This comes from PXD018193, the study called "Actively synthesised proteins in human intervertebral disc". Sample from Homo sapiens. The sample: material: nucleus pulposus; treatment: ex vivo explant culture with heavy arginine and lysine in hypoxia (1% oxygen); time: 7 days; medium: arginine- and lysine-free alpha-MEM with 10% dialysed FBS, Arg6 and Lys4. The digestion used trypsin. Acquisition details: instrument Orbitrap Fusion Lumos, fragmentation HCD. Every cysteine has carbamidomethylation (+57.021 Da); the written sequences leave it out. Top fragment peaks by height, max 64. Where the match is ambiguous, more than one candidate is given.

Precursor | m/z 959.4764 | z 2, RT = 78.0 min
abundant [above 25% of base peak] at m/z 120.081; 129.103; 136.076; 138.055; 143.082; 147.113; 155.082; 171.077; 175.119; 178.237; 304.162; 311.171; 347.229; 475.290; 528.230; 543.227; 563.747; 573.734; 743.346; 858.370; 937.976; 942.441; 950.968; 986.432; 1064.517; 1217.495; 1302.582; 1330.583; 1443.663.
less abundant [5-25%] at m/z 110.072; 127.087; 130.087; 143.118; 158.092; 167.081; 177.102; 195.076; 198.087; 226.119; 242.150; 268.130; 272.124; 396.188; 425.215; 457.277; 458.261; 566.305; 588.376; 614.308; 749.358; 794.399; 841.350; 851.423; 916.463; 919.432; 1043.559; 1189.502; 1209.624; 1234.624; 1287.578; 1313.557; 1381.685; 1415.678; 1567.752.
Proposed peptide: [Carbamyl]-GNRGDSIDQCALIQSIK (confidence 45%); other (confidence 55%)
Peak assignments: [(129.10, "y1-H2O"), (130.09, "y1-NH3"), (147.11, "y1"), (347.23, "y3"), (457.28, "y4-H2O"), (458.26, "y4-NH3"), (475.29, "y4"), (543.23, "b5"), (573.73, "b10^2+"), (588.38, "y5"), (743.35, "b7"), (841.35, "b8-NH3"), (858.37, "b8"), (950.97, "precursor-NH3^2+"), (986.43, "b9"), (1043.56, "y9-NH3"), (1189.50, "a11"), (1217.50, "b11"), (1302.58, "a12"), (1313.56, "b12-NH3"), (1330.58, "b12"), (1415.68, "a13"), (1443.66, "b13")]